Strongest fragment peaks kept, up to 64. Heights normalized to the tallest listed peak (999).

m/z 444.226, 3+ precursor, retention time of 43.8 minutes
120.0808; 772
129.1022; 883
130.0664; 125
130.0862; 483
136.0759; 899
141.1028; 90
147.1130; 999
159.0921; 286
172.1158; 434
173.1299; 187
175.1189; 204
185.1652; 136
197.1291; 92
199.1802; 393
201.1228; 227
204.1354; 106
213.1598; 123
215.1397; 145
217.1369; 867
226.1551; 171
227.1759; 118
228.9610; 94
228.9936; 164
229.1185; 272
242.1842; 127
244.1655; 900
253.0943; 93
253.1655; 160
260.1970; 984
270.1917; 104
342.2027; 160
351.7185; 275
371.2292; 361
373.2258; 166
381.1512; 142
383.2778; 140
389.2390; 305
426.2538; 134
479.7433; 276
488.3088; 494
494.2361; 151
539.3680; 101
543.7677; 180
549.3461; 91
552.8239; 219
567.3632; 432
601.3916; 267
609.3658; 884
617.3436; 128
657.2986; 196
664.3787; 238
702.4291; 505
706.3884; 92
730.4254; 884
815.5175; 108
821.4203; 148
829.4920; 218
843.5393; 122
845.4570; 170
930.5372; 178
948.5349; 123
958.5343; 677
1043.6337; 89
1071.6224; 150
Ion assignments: 147.1130 y1 +K | 244.1655 y2 +P | 706.3884 y5 +LYW | 821.4203 y6 +D | 479.7433 y7^2 +H | 543.7677 y9^2 +GA | 129.1022 y1-18 | 130.0862 y1-17 | 226.1551 y2-18 | 217.1369 a2 | 381.1512 internal GAHD | 136.0759 imm. Y | 159.0921 imm. W
Leading candidate: MIGAHDLYWPK, probability 0.99
Modifications: none | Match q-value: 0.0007
Likely co-fragmented peptide: ILRPSYLVELK, charge 3, m/z 444.27; its peaks: 227.1759 b2 | 260.1970 y2 | 383.2778 b3 | 389.2390 y3 | 488.3088 y4 | 567.3632 b5 | 601.3916 y5 | 730.4254 b6 | 948.5349 y8 | 1071.6224 b9

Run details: Experimental condition: organism: Metallosphaera javensis and Candidatus Micrarchaeota ARM-1; material: whole cells; treatment: co-culture with symbiont ARM-1. The protease used was trypsin. Spectra from Orbitrap Exploris 480, fragmentation method HCD.